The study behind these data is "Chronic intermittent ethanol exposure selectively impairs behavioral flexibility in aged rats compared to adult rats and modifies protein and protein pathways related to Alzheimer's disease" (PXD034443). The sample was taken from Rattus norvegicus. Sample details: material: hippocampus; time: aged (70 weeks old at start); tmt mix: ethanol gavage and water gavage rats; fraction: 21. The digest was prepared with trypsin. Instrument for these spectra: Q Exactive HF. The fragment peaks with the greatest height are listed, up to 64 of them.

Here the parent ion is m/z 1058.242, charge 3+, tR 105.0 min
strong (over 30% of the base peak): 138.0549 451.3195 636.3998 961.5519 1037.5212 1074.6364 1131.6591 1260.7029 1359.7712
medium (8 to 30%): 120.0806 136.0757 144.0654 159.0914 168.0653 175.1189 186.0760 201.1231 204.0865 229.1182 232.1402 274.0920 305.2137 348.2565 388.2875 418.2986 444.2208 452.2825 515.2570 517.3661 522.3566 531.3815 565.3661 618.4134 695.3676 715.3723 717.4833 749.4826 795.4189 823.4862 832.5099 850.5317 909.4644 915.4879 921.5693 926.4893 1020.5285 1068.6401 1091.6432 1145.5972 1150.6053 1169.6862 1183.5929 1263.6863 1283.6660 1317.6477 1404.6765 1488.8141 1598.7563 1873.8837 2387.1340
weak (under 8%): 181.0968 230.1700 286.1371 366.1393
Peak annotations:
961.5519 b6
1074.6364 b7
1359.7712 b10
1260.7029 b9
451.3195 y1
636.3998 y3
1131.6591 b8
850.5317 y5
832.5099 b5
1169.6862 y8
921.5693 y6
452.2825 y6-H2O++
120.0806 immonium F
522.3566 y2
749.4826 y4
717.4833 b4
517.3661 b2
418.2986 b1
1068.6401 y7
1488.8141 b11
305.2137 whole tag
618.4134 b3
229.1182 int EV
201.1231 int VT
286.1371 int GEV
Putative peptide: (+304.21)-LVTVDEIGEVEESADITFATLNAK(+304.21)
Estimated probability: 99%
Mods: a TMTpro tag on the N-terminus and a TMTpro tag on K24; Formula: C128[13C]14H232N28[15N]4O48; Bonds covered: 19 of 23